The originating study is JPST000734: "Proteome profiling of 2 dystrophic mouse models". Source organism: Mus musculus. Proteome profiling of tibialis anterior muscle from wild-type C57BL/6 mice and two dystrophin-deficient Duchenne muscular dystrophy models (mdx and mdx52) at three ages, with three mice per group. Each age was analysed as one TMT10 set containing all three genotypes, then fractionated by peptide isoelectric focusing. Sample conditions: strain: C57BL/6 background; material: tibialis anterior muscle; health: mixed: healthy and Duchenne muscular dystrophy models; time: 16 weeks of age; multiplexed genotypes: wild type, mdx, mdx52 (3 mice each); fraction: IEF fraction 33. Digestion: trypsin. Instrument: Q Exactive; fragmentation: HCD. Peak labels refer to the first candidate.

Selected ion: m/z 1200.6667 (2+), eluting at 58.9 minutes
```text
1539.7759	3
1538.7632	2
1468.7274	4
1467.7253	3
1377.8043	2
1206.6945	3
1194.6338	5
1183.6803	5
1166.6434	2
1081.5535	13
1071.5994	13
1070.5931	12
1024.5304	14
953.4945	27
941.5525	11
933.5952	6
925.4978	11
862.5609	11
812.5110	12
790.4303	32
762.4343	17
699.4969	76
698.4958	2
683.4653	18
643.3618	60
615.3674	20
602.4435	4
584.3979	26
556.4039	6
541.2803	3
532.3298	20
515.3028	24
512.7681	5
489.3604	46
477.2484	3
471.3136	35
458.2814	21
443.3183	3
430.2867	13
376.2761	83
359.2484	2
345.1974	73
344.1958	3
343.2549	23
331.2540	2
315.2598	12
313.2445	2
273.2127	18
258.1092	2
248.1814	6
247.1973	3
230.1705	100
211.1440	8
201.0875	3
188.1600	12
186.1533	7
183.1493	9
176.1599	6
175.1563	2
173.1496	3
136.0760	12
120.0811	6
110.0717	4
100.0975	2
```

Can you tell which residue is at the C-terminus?
Lysine (K)

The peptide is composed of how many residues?
18 residues in total.

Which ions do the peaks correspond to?
y1 +K(tmt) = 376.2761 | y2 +I = 489.3604 | y3 +I = 602.4435 | y4 +P = 699.4969 | y5 +Y = 862.5609 | y6 +A = 933.5952 | y9 +SGE = 1206.6945 | b1 +(tmt)-D = 345.1974 | b2 +L = 458.2814 | b3 +G = 515.3028 | b4 +Q = 643.3618 | b5 +F = 790.4303 | b6 +Y = 953.4945 | b7 +A = 1024.5304 | b8 +G = 1081.5535 | b9 +L = 1194.6338 | b12 +SGE = 1467.7253 | b13 +A = 1538.7632 | y1-NH3 = 359.2484 | a2 = 430.2867 | a4 = 615.3674 | a5 = 762.4343 | a6 = 925.4978 | a9 = 1166.6434 | internal PI-CO = 183.1493 | internal EA = 201.0875 | internal PI = 211.1440 | internal GEA = 258.1092 | imm F = 120.0811 | imm Y = 136.0760 | tag ion = 230.1705 | b12 isotope = 1468.7274 | b13 isotope = 1539.7759

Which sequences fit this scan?
- (tmt)-DLGQFYAGLSGEAYPIIK(tmt) [99%]

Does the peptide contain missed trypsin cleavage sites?
It has none.

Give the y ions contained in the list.
y1, y2, y3, y4, y5, y6 and y9.

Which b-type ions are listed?
b1, b2, b3, b4, b5, b6, b7, b8, b9, b12 and b13.